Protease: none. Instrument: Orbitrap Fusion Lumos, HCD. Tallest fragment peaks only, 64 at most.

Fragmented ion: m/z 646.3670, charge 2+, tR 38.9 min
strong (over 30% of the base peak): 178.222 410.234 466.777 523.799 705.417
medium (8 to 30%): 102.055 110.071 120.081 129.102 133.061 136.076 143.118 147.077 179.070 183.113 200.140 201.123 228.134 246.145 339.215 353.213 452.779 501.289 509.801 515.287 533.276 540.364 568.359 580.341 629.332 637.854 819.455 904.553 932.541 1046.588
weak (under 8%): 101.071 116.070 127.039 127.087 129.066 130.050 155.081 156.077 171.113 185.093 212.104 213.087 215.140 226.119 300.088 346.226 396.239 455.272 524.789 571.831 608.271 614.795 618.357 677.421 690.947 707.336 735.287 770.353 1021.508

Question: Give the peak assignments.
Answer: 133.061 -> y1 +N; 246.145 -> y2 +L; 171.113 -> b2 +GI; 455.272 -> b5 +ARG; 568.359 -> b6 +I; 705.417 -> b7 +H; 353.213 -> b7++; 819.455 -> b8 +N; 410.234 -> b8++; 932.541 -> b9 +L; 466.777 -> b9++; 1046.588 -> b10 +N; 523.799 -> b10++; 580.341 -> b11++ +L; 228.134 -> y2-H2O; 515.287 -> b10-NH3++; 571.831 -> b11-NH3++; 143.118 -> a2; 540.364 -> a6; 677.421 -> a7; 904.553 -> a9; 637.854 -> prec-NH3++; 110.071 -> immonium H

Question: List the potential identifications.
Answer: GIARGIHNLNLN (confidence 99%)

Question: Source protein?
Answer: Non-specific lipid-transfer protein (LOC123398807, A0A8I6Y7R8, Hordeum vulgare), residues 79 to 90; number of other genes with the same peptide: 1.